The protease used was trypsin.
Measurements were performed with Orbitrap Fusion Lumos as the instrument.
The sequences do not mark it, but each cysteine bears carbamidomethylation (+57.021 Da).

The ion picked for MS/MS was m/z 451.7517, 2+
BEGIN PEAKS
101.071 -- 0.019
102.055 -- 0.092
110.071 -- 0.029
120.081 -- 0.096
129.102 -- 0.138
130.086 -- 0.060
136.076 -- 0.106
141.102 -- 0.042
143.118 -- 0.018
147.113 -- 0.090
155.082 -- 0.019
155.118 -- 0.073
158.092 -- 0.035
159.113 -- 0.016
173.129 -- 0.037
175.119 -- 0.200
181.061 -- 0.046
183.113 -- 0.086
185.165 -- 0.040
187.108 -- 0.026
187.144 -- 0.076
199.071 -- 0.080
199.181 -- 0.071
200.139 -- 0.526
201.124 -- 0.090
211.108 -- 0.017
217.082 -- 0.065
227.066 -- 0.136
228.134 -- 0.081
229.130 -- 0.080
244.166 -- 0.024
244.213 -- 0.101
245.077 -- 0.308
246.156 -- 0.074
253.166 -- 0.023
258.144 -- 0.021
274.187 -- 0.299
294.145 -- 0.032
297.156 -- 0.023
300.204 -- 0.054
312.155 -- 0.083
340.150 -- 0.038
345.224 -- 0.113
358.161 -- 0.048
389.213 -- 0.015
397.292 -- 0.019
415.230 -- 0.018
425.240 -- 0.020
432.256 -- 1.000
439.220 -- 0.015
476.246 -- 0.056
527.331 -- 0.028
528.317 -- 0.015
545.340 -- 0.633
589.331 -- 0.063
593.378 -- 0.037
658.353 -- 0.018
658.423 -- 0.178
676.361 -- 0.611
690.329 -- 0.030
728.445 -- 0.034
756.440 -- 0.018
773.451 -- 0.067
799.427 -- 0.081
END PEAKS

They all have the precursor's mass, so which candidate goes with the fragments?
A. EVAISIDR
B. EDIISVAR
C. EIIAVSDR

Option B, EDIISVAR. Count the b and y ions that match: 2 for A, 9 for B and 3 for C.

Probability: 0.99
Identified fragments: y1 at 175.119, y2 at 246.156, y3 at 345.224, y4 at 432.256, y5 at 545.340, y6 at 658.423, y7 at 773.451, b2 at 245.077, b3 at 358.161, y1-17 at 158.092, y2-17 at 229.130, y4-17 at 415.230, y5-18 at 527.331, y5-17 at 528.317, b2-18 at 227.066, b3-18 at 340.150, a1 at 102.055, a2 at 217.082, int. SV-28 at 159.113, int. IS-28 at 173.129, int. IS-18 at 183.113, int. SV at 187.108, int. IS at 201.124, int. SVA at 258.144